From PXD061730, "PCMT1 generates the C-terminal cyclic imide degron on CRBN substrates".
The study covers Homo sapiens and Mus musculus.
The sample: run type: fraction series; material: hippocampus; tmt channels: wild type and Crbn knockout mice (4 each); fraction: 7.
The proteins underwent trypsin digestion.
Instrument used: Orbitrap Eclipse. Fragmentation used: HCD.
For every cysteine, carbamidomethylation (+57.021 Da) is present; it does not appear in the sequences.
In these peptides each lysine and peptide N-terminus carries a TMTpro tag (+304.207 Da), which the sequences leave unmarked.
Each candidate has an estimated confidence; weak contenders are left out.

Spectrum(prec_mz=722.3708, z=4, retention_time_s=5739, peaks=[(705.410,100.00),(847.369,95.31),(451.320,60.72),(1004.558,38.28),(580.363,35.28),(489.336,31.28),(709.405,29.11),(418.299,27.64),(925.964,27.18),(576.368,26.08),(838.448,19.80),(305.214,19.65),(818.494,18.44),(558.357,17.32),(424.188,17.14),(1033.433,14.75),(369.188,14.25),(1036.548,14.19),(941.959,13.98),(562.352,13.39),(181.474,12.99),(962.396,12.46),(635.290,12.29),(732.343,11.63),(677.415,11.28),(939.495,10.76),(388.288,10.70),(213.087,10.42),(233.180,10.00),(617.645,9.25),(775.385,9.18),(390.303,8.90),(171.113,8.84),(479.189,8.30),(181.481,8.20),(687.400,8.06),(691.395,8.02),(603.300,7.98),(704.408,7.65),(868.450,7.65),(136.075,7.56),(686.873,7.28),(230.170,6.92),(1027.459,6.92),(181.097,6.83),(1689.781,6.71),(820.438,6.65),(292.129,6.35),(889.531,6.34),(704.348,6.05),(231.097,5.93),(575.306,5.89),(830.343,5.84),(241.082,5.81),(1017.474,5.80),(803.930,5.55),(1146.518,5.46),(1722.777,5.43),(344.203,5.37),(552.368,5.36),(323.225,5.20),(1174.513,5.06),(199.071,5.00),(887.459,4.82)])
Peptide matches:
1) LASELADPDRPHEDPTEEEK (confidence 0.99)
Molecular formula: C111[13C]14H198N28[15N]4O45
Calculated mass: 2885.4540 Da
Intensity explained: 66%
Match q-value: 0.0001
Protein: Sodium-dependent phosphate transporter 2 (Slc20a2, Q80UP8)
Location: 457-476
Protein's organism: Mus musculus
Observed mass: 2885.454 Da
Annotation: y1 451.320, y2 580.363, y3 709.405, y4 838.448, y5 939.495, y6 1036.548, y13 2+ 941.959, b1 418.299, b2 489.336, b3 576.368, b4 705.410, b5 818.494, b6 889.531, b7 1004.558, b10 2+ 686.873, b12 2+ 803.930, b13 2+ 868.450, b14 2+ 925.964, b14 3+ 617.645, y2-H2O 562.352, y3-H2O 691.395, y4-H2O 820.438, b3-H2O 558.357, b4-H2O 687.400, a1 390.303, a4 677.415, internal-DP 213.087, internal-TE 231.097, internal-PDR 369.188, internal-PHED 479.189, internal-PDRPH 603.300, internal-PDRPHE 732.343, tag ion 305.214